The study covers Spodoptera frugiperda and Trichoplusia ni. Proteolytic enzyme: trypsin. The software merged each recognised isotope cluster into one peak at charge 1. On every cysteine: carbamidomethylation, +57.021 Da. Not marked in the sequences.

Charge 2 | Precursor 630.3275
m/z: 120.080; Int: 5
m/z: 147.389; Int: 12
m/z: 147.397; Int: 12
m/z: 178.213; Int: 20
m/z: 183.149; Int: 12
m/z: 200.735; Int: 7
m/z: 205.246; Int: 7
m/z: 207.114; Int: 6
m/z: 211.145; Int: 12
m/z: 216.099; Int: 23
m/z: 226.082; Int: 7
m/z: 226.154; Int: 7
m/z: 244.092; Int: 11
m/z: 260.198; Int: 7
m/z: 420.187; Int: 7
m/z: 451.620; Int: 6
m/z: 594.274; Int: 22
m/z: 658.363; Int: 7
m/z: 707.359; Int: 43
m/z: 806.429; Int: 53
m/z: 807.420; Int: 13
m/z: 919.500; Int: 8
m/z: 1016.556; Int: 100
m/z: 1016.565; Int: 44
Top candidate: NEPIVLSASSDK (prob. 90%)
PTMs: none | Calculated monoisotopic mass: 1258.6405 Da | Explained intensity: 53% | Cleavages seen: 4 of 11 | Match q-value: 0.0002 | Protein: U5 small nuclear ribonucleoprotein 40 kDa protein (LOC113503864, A0A7E5WNS6) | Order taken from the database: N1-E2, P3-I4, S7-K12
Labelled peaks:
183.149	int PI-CO
211.145	int PI
216.099	a2
226.082	b2-H2O
244.092	b2
594.274	y6
707.359	y7
806.429	y8
807.420	b8-NH3
1016.565	y10